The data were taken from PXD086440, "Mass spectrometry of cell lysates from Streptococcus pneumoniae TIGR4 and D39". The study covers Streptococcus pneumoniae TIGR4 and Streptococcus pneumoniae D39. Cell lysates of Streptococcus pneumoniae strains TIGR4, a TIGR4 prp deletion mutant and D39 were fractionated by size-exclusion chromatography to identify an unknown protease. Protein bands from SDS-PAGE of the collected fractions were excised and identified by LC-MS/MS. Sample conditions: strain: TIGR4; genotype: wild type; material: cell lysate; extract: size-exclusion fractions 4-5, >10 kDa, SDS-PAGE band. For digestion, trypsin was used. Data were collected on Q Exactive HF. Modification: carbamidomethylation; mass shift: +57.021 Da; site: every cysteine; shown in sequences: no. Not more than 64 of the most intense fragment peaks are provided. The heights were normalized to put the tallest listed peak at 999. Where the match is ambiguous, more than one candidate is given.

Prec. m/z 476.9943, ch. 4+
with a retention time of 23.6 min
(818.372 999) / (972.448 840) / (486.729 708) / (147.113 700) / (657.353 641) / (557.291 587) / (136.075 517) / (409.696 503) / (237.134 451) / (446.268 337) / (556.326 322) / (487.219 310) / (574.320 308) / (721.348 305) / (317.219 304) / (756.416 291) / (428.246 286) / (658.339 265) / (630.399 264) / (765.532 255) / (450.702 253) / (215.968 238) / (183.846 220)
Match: VHVHTEDPGLVM[Oxidation]QEGLK
Probability: 99%
Modifications: oxidation on M12
Chemical formula: C82H133N23O27S
Share of listed intensity explained: 70%
Cleavages seen: 8 of 16
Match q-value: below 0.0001
Measured neutral mass: 1903.948 Da
Order taken from the database: V1-H2, V3-T5, E6-D7, P8-G9, L10-V11, M12-Q13, G15-L16
Peak assignments:
147.113  y1
237.134  b2
317.219  y3
409.696  b7^2+
428.246  y4-18
446.268  y4
486.729  b9^2+
557.291  y5-17
574.320  b5
657.353  y6-64
721.348  y6
818.372  b7
972.448  b9